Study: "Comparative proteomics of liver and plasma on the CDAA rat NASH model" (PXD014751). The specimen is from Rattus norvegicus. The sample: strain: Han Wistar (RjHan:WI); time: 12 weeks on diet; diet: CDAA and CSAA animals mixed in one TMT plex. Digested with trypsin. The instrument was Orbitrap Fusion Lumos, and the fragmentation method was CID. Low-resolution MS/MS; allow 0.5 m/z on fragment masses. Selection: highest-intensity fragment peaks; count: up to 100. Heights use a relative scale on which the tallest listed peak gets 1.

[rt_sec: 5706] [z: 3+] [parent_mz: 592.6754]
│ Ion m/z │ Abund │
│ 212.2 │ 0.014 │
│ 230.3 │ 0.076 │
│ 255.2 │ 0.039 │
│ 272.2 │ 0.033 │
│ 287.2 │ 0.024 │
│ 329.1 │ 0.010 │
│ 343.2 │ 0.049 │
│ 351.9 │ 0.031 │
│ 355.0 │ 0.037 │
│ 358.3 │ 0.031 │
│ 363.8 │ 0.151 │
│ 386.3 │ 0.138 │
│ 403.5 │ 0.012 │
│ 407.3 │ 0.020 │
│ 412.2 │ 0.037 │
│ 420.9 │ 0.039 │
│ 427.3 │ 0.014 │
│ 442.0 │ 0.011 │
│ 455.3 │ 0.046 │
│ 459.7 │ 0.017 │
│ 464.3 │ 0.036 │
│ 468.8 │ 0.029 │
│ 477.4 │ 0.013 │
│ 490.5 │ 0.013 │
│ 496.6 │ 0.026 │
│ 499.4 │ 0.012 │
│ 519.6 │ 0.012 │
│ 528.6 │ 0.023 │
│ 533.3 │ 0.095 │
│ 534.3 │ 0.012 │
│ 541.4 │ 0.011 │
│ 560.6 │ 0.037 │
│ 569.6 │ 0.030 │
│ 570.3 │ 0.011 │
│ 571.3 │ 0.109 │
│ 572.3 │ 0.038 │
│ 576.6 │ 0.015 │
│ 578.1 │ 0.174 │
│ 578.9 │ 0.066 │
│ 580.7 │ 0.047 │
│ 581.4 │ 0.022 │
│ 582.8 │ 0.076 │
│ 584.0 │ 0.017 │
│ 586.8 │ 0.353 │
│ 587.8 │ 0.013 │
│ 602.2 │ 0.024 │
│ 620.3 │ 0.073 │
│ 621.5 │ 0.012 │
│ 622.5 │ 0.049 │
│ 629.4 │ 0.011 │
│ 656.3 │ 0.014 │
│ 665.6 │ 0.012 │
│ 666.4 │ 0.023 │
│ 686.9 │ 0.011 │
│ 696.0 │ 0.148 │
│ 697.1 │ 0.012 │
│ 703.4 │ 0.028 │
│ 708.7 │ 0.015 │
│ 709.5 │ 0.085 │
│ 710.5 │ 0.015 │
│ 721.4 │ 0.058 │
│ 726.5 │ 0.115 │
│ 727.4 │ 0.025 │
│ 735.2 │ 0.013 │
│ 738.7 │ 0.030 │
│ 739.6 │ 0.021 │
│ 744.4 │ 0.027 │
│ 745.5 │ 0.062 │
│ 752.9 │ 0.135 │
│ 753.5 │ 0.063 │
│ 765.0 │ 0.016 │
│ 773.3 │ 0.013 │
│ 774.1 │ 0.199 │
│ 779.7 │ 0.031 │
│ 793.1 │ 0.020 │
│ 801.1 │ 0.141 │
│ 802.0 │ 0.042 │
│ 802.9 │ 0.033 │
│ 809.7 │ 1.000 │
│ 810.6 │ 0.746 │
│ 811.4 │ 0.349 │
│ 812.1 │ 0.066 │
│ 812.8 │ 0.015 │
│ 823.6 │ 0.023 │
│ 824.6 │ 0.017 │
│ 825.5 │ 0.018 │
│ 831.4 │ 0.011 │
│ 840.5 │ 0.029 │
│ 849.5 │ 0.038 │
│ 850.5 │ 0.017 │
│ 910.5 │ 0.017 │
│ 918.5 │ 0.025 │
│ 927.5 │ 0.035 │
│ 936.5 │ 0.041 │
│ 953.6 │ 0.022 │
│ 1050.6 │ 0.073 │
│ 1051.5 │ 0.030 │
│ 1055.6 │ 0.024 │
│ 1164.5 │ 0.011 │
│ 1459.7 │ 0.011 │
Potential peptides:
* [TMT6plex]-GVFSTQSNPK[TMT6plex]PR: 0.99
Mods: a TMT 6/10/11-plex tag on the N-terminus and a TMT 6/10/11-plex tag on K10
Formula: C73[13C]8H132N20[15N]2O22
Calculated mass: 1775.0096 Da
Explained intensity: 32%
Protein match: Fumarylacetoacetase (Fah, P25093)
Protein positions: 20-31
Taxon: Rattus norvegicus
Observed mass: 1775.004 Da
Cleavage: one end was not made by the enzyme
Interpreted peaks:
- 272.2: y2 +PR
- 726.5: y4 +PK[TMT6plex]
- 363.8: y4(2+)
- 840.5: y5 +N
- 420.9: y5(2+)
- 927.5: y6 +S
- 1055.6: y7 +Q
- 622.5: y9(2+) +ST
- 696.0: y10(2+) +F
- 745.5: y11(2+) +V
- 287.2: b1 +[TMT6plex]-G
- 386.3: b2 +V
- 533.3: b3 +F
- 620.3: b4 +S
- 721.4: b5 +T
- 849.5: b6 +Q
- 936.5: b7 +S
- 468.8: b7(2+)
- 1050.6: b8 +N
- 752.9: b10(2+) +PK[TMT6plex]
- 255.2: y2-NH3
- 709.5: y4-NH3
- 703.4: b5-H2O
- 918.5: b7-H2O
- 358.3: a2
- 586.8: prec-H2O(3+)
- 534.3: b3+i
- 710.5: y4-NH3+i
- 727.4: y4+i
- 850.5: b6+i
- 1051.5: b8+i